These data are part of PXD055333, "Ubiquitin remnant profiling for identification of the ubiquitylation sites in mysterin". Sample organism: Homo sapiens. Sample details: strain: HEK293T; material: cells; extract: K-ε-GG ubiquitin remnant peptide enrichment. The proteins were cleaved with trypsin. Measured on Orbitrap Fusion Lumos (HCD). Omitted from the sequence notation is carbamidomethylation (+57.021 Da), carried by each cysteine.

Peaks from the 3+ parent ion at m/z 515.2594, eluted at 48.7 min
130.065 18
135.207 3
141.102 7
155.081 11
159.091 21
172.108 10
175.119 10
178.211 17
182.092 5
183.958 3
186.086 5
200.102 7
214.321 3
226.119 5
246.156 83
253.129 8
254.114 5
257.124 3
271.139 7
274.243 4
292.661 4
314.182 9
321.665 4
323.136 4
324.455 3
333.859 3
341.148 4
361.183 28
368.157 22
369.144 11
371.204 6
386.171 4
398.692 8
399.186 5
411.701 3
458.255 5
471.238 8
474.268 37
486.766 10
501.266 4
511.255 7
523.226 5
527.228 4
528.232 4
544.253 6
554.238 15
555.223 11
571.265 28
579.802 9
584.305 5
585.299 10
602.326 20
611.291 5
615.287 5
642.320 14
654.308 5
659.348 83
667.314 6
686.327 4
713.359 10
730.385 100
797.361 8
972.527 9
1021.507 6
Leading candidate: QAADWK[+114.0429]AGQLDAR - 0.99
Molecular formula: C65H102N22O22
Calculated mass: 1542.7539 Da
Precursor error: +1.6 ppm
Bonds covered: 11 of 12
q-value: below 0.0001
Protein's organism: Homo sapiens
Order taken from the database: Q1-A2
Explained peaks: 159.09 = W immonium, 172.11 = a2, 175.12 = y1, 182.09 = b2-H2O, 186.09 = int(GQ), 200.10 = b2, 246.16 = y2, 253.13 = b3-H2O, 254.11 = b3-NH3, 257.12 = int(AGQ), 271.14 = b3, 292.66 = y5-H2O^2, 314.18 = int(K[+114.0429]A), 321.67 = y6-NH3^2, 361.18 = y3, 368.16 = b4-H2O, 369.14 = b4-NH3, 371.20 = int(K[+114.0429]AG), 386.17 = b4, 398.69 = b6-H2O^2, 399.19 = b6-NH3^2, 474.27 = y4, 486.77 = y8^2, 544.25 = int(DWK[+114.0429]), 554.24 = b5-H2O, 555.22 = b5-NH3, 579.80 = y9^2, 585.30 = y5-NH3, 602.33 = y5, 615.29 = int(ADWK[+114.0429]), 642.32 = y6-NH3, 659.35 = y6, 713.36 = y7-NH3, 730.39 = y7, 797.36 = b6-NH3, 972.53 = y8